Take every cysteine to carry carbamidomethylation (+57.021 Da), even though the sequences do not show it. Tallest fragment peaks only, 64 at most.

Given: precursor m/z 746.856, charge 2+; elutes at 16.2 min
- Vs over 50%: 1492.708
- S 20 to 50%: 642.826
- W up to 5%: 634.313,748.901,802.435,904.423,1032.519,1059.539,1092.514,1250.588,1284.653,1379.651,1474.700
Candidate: LESMKEEIVDGDK - 90%
Calculated mass: 1491.7127 Da
Backbone bonds with an ion: 4 of 12
Species: Periconia digitata
Neutral mass: 1491.697 Da
Residues the ladder does not order: L1-E2, S3-M4, E6-V9, D10-K13
Peak annotations: parent = 1492.708; y11 = 1250.588; b9 = 1059.539; y8 = 904.423; y9 = 1032.519

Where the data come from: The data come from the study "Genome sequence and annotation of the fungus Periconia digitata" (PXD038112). Organism of origin: Periconia digitata. Sample details: strain: Y3 (CNCM I-4278); material: mycelium. Proteins were digested with trypsin. Instrument: timsTOF Pro.